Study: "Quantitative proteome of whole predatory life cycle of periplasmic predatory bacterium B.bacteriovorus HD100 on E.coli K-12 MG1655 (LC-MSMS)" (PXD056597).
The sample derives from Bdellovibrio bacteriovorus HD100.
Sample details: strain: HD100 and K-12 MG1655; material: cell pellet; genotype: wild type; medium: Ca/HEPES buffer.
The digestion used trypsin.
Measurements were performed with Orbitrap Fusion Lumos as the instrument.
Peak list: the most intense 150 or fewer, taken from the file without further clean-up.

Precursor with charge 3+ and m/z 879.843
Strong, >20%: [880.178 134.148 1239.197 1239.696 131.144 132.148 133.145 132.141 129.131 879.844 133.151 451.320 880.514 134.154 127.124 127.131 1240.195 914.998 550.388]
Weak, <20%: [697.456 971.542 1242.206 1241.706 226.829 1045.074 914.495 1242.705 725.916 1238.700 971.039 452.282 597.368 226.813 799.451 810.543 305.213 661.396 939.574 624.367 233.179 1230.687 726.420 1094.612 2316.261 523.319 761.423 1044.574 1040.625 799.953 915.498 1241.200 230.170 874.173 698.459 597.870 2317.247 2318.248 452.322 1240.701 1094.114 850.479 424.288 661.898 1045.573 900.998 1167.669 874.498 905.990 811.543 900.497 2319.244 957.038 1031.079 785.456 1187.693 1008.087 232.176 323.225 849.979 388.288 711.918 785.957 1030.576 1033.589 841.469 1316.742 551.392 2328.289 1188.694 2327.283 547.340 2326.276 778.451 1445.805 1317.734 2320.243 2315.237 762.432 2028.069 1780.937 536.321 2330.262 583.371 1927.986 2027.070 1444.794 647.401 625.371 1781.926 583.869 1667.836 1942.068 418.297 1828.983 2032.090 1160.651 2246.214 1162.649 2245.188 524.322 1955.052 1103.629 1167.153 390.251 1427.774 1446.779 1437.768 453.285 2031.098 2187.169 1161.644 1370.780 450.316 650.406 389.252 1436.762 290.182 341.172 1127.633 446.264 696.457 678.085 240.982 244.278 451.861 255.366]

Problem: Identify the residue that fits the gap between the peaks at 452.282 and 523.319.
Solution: Difference 71.037, in line with alanine (A) (residue mass 71.037).

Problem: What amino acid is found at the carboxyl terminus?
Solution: It is lysine (K).

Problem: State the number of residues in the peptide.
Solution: Residue count: 14.

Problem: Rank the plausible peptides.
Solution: (tmtpro)-FATHK(tmtpro)QEFTELFVK(tmtpro)
ID confidence: 99%

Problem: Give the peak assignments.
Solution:
451.320 y1
550.388 y2
697.456 y3
810.543 y4
939.574 y5
1040.625 y6
1187.693 y7
1316.742 y8
1444.794 y9
452.282 b1
523.319 b2
624.367 b3
761.423 b4
597.368 b5^2
661.396 b6^2
725.916 b7^2
799.451 b8^2
849.979 b9^2
914.495 b10^2
971.039 b11^2
1044.574 b12^2
1094.114 b13^2
1427.774 y9-NH3
841.469 b9-NH3^2
905.990 b10-NH3^2
424.288 a1
874.173 parent-NH3^3
879.844 parent^3
305.213 tag ion
127.124 reporter
127.131 reporter
129.131 reporter
131.144 reporter
132.141 reporter
132.148 reporter
133.145 reporter
133.151 reporter
134.148 reporter
134.154 reporter
452.322 y1 13C
453.285 b1 13C
524.322 b2 13C
551.392 y2 13C
597.870 b5^2 13C
625.371 b3 13C
661.898 b6^2 13C
698.459 y3 13C
726.420 b7^2 13C
762.432 b4 13C
799.953 b8^2 13C
811.543 y4 13C
850.479 b9^2 13C
880.178 parent^3 13C
880.514 parent^3 13C2
914.998 b10^2 13C
915.498 b10^2 13C2
971.542 b11^2 13C
1045.074 b12^2 13C
1045.573 b12^2 13C2
1094.612 b13^2 13C
1188.694 y7 13C
1317.734 y8 13C
1445.805 y9 13C

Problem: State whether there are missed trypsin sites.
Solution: The chain stayed uncut after K5, which makes 1.

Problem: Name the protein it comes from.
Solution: Large ribosomal subunit protein bL21 (rplU, Q6MGS3), residues 85 to 98.